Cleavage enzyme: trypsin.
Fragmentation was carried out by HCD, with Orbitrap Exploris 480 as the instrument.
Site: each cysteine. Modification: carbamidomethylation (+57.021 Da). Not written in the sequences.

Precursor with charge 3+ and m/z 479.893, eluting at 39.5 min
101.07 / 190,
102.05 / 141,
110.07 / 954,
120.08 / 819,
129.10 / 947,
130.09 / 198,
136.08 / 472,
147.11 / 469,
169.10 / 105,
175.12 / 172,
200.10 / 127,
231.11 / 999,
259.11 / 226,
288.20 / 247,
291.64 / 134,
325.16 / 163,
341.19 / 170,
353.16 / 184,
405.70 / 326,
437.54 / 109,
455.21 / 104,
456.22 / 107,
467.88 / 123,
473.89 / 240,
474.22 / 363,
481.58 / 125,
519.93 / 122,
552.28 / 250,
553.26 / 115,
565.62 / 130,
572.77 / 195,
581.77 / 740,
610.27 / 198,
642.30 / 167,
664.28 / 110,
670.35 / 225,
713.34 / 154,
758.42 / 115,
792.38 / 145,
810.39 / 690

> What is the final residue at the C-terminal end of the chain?
Lysine [K].

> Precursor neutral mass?
1436.657 Da, obtained as 3 × (m/z − 1.00728).

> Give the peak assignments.
101.07 [a1], 110.07 [Imm-H], 120.08 [Imm-F], 129.10 [y1-H2O], 130.09 [y1-NH3], 147.11 [y1], 169.10 [int PA], 259.11 [b2-NH3], 341.19 [y3], 353.16 [int GGTH], 405.70 [y7²⁺], 456.22 [y4], 473.89 [precursor-H2O³⁺], 474.22 [y8²⁺], 553.26 [y10²⁺], 572.77 [y11-H2O²⁺], 581.77 [y11²⁺], 610.27 [b6-H2O], 642.30 [y5], 713.34 [y6], 792.38 [y7-H2O], 810.39 [y7]

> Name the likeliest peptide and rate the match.
QFGGTHPAWDGHK 99%